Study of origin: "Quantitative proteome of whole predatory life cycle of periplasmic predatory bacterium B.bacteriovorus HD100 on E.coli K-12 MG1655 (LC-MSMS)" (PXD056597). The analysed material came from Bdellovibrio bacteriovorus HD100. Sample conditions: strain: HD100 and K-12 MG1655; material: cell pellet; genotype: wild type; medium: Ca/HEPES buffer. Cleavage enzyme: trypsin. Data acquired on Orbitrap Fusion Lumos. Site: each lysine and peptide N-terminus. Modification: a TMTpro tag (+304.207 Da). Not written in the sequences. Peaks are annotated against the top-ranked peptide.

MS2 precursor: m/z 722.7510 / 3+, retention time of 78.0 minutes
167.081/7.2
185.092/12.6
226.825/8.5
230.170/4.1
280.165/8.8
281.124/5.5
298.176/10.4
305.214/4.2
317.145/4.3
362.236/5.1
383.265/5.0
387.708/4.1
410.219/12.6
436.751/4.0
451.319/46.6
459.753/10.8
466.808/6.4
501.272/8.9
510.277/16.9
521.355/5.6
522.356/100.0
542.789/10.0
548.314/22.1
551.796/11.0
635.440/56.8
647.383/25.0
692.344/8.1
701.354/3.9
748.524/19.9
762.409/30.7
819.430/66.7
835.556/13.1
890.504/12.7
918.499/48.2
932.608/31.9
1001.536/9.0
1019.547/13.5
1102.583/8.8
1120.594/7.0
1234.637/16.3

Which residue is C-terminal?
Lysine (K).

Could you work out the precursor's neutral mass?
2165.231 Da. Working: subtract the proton mass 1.00728 from the m/z, then multiply by 3.

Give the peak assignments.
451.319 [y1] | 522.356 [y2] | 635.440 [y3] | 748.524 [y4] | 835.556 [y5] | 932.608 [y6] | 466.808 [y6++] | 362.236 [b1] | 548.314 [b2] | 647.383 [b3] | 762.409 [b4] | 819.430 [b5] | 918.499 [b6] | 1019.547 [b7] | 1120.594 [b8] | 1234.637 [b9] | 1001.536 [b7-H2O] | 1102.583 [b8-H2O] | 890.504 [a6] | 167.081 [PS-H2O internal] | 185.092 [PS internal] | 280.165 [PSL-H2O internal] | 298.176 [PSL internal] | 317.145 [TTN internal] | 305.214 [whole tag]

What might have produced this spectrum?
{"GWVDGVTTNPSLIAK": "high, 99%"}

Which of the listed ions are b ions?
b1, b2, b3, b4, b5, b6, b7, b8 and b9.